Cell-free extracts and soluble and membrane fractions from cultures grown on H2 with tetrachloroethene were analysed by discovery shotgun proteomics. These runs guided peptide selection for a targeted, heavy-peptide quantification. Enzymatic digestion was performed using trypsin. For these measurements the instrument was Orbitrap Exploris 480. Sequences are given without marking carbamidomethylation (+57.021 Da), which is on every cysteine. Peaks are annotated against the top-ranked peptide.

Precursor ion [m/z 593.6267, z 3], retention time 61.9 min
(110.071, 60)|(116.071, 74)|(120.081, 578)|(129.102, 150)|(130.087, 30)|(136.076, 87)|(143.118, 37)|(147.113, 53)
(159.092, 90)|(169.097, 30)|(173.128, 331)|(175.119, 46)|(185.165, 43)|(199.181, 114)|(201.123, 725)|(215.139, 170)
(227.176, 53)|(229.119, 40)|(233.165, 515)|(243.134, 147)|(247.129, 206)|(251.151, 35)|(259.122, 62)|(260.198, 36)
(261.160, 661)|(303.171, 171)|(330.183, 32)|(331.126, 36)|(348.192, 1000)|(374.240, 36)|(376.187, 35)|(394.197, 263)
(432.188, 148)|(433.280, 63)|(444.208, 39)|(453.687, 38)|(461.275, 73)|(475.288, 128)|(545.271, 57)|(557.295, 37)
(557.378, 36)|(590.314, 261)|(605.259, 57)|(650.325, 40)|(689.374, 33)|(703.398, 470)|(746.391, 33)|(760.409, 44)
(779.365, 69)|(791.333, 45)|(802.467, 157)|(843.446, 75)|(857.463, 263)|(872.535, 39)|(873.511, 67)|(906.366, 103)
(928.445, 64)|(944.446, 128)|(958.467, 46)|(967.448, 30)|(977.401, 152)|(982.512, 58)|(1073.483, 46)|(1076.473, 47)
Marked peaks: 147.113 y1; 260.198 y2; 374.240 y3; 475.288 y4; 590.314 y5; 703.398 y6; 802.467 y7; 873.511 y8; 605.259 b5; 791.333 b6; 906.366 b7; 453.687 b7 2+; 977.401 b8; 1076.473 b9; 129.102 y1-H2O; 130.087 y1-NH3; 159.092 imm W
Best hit: MKETDWDAVLDTNLK (very high)
Modifications: none
Molecular formula: C77H123N19O27S
Precursor error: +1.5 ppm
Neutral mass: 1777.858 Da